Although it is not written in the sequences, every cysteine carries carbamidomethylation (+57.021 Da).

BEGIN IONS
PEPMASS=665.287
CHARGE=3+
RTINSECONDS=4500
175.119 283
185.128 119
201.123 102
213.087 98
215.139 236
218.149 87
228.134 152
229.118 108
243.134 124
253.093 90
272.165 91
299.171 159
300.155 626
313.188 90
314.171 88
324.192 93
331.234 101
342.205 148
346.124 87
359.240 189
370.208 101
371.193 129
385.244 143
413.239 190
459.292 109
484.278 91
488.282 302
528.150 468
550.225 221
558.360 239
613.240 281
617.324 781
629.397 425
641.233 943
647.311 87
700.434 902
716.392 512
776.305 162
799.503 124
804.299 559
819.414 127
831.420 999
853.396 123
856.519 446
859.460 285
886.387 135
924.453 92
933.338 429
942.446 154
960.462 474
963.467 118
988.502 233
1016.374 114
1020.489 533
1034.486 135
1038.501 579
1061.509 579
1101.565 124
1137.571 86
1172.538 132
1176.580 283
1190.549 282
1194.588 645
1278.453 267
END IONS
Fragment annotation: y7 at 831.420; b5 at 641.233; y5 at 617.324; y9 at 1061.509; b6 at 804.299; y6 at 716.392; y8 at 960.462; b4 at 528.150; b7 at 933.338; y4 at 488.282; y1 at 175.119; y10 at 1190.549; a5 at 613.240; b10 at 1278.453; y3 at 359.240; a6 at 776.305; y8-H2O at 942.446; y10-H2O at 1172.538; int AL at 185.128; b8-H2O at 1016.374; int VE at 229.118; int VE-CO at 201.123; b2 at 253.093; int EAL at 314.171; int TED at 346.124
Candidate: HDDCLYETEDVEEALR
Reliability: 0.99
Elemental formula: C82H124N22O34S | Calculated monoisotopic mass: 1992.8371 Da | Cleavages seen: 12 of 15 | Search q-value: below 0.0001 | Observed mass: 1992.839 Da | Order not shown by the fragments: H1-D2, D3-C4, A14-L15
Another precursor seems to contribute: ELVMVHGASGGVGVAAVQIAK (3+, m/z 665.04): y2 at 218.149; b2 at 243.134; y3 at 331.234; y4 at 459.292; y5 at 558.360; y6 at 629.397; y7 at 700.434; y8 at 799.503; y9 at 856.519; b9 at 924.453; b11 at 1038.501; b12 at 1137.571; b13 at 1194.588

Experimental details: Sample details: organism: Cuerna striata; material: spermatostyles (pooled from several males); extract: SDS-PAGE gel slice, in-gel tryptic digest; fraction: gel slice 4. Protein digestion was performed with trypsin. These spectra were measured on Orbitrap Fusion Lumos.